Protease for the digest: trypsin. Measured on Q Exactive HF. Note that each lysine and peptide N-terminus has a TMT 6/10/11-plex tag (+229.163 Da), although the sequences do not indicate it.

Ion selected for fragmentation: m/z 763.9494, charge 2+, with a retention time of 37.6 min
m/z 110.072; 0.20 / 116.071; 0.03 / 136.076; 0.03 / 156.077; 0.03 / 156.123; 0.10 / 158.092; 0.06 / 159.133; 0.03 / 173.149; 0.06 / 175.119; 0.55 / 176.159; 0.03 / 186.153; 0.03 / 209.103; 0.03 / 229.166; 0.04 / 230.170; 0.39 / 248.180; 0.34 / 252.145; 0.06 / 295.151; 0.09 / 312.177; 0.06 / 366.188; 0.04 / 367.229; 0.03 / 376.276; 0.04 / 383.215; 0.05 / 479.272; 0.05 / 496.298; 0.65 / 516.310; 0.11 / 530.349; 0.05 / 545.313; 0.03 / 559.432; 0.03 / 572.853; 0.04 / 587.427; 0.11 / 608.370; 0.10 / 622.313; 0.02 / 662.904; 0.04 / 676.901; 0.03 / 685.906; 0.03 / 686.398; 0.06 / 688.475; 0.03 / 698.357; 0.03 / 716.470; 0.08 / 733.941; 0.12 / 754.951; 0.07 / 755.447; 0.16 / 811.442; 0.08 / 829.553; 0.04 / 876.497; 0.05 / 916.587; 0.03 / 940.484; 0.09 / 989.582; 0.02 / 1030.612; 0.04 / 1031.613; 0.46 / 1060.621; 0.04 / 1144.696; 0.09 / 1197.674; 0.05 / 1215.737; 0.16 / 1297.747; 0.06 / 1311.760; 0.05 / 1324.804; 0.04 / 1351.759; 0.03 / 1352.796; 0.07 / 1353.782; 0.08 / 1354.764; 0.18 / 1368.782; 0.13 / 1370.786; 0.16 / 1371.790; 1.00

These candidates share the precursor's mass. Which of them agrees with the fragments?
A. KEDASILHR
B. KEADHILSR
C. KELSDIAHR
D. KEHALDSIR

Choice C (KELSDIAHR).

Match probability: 0.99
Ions assigned:
| m/z | ion |
|---|---|
| 110.07 | immonium H |
| 158.09 | y1-NH3 |
| 175.12 | y1 |
| 209.10 | internal-AH |
| 230.17 | whole tag |
| 295.15 | y2-NH3 |
| 312.18 | y2 |
| 366.19 | y3-NH3 |
| 383.22 | y3 |
| 479.27 | y4-NH3 |
| 496.30 | y4 |
| 516.31 | b5++ |
| 559.43 | a1 |
| 572.85 | b6++ |
| 587.43 | b1 |
| 608.37 | b7++ |
| 676.90 | b8++ |
| 688.48 | a2 |
| 698.36 | y6 |
| 716.47 | b2 |
| 754.95 | precursor-H2O++ |
| 755.45 | precursor-NH3++ |
| 811.44 | y7 |
| 829.55 | b3 |
| 916.59 | b4 |
| 940.48 | y8 |
| 1031.61 | b5 |
| 1144.70 | b6 |
| 1215.74 | b7 |
| 1324.80 | a8 |
| 1352.80 | b8 |